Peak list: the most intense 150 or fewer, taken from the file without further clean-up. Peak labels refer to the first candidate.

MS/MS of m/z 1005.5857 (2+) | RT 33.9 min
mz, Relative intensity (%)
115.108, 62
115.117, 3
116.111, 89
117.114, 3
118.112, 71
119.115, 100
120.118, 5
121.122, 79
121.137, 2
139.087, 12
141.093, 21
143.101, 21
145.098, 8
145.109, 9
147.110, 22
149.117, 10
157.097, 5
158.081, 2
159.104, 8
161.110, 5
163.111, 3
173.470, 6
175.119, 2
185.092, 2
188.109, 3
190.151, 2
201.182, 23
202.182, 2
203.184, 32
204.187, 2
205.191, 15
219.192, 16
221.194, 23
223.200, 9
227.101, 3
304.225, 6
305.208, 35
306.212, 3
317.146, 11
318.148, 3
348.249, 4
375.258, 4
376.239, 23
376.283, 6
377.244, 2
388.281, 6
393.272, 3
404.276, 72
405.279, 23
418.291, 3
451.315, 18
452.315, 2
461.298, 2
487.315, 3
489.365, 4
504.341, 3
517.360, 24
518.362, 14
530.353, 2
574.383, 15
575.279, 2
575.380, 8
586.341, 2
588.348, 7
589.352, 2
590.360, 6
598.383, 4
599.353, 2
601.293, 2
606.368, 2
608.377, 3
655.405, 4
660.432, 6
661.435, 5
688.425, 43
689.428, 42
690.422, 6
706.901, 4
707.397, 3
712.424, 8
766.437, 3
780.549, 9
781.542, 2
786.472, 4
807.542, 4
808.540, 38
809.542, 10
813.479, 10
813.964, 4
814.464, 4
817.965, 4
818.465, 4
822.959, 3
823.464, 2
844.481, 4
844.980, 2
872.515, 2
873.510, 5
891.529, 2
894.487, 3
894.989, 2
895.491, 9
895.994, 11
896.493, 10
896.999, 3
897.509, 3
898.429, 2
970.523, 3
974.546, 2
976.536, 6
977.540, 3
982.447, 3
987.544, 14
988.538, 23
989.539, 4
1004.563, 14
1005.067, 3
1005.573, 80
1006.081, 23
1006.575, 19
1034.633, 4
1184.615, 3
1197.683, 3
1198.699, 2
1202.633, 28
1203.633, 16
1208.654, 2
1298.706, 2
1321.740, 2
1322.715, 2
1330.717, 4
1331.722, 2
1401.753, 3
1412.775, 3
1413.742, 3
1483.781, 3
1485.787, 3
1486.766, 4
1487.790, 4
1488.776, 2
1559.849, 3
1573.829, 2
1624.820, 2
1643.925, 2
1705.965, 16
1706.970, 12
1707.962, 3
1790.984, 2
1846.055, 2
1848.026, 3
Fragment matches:
451.315  y1 +K[iTRAQ8plex]
598.383  y2 +F
655.405  y3 +G
712.424  y4 +G
813.479  y5 +T
976.536  y6 +Y
1202.633  y8 +PE
817.965  y9++ +K[iTRAQ8plex]
808.540  b2 +[iTRAQ8plex]-AK[iTRAQ8plex]
1034.633  b4 +PE
1197.683  b5 +Y
599.353  b5++
1412.775  b8 +TGG
706.901  b8++
1559.849  b9 +F
1184.615  y8-H2O
590.360  b5-H2O++
348.249  a1
780.549  a2
305.208  whole tag
115.108  tag reporter
115.117  tag reporter
116.111  tag reporter
117.114  tag reporter
118.112  tag reporter
119.115  tag reporter
120.118  tag reporter
121.122  tag reporter
306.212  whole tag iso1
452.315  y1 iso1
707.397  b8++ iso1
809.542  b2 iso1
818.465  y9++ iso1
977.540  y6 iso1
1203.633  y8 iso1
Candidate sequences:
* [iTRAQ8plex]-AK[iTRAQ8plex]PEYTGGFK[iTRAQ8plex] (confident)
Cleavages seen: 8 of 9
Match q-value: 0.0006
Observed mass: 2009.157 Da
Peptide ends: one end was not made by the enzyme

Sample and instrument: Species: Sus scrofa domesticus. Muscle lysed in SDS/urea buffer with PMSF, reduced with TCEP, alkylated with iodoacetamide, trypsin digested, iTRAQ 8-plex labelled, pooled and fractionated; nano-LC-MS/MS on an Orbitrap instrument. Sample details: run type: fraction series; strain: Duroc x Landrace x Large White crossbred; material: longissimus dorsi skeletal muscle; multiplexed diets: control (1.31% lysine), lysine deficiency (0.83% lysine), lysine rescue, pooled reference; fraction: 14. Proteins were subjected to digestion with trypsin. Instrument: Orbitrap Fusion (fragmentation by HCD).